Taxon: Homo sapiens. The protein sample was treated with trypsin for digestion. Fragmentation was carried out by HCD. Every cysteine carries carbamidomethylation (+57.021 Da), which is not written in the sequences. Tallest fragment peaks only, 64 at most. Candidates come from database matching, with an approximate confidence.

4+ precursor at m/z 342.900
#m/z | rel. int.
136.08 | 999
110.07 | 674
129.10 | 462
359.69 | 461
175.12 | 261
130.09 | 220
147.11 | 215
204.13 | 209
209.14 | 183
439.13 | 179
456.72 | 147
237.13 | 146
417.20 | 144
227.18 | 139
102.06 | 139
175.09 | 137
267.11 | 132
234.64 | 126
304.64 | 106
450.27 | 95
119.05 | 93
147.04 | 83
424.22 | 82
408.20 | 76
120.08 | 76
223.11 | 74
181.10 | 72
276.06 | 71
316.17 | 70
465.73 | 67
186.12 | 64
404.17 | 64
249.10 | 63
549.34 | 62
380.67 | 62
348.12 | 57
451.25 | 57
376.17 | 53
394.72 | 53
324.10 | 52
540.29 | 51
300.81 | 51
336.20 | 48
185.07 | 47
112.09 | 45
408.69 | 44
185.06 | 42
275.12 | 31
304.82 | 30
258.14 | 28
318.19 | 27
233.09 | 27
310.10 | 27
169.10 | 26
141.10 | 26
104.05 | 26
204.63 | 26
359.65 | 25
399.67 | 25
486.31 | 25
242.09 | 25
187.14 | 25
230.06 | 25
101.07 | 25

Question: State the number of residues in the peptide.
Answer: 10 residues.

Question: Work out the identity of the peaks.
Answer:
- 175.12: y(1) +R
- 234.64: y(3) 2+ +HR
- 316.17: y(4) 2+ +Y
- 359.69: y(5) 2+ +S
- 417.20: y(6) 2+ +D
- 465.73: y(7) 2+ +P
- 324.10: b(2) +YC
- 439.13: b(3) +D
- 450.27: y(3)-H2O
- 451.25: y(3)-NH3
- 408.20: y(6)-H2O 2+
- 408.69: y(6)-NH3 2+
- 456.72: y(7)-H2O 2+
- 276.06: internal-CD
- 110.07: imm H
- 112.09: imm R-NH3
- 136.08: imm Y

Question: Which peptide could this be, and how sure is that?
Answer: YCDPDSYHRR 0.99

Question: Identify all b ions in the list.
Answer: b2 and b3.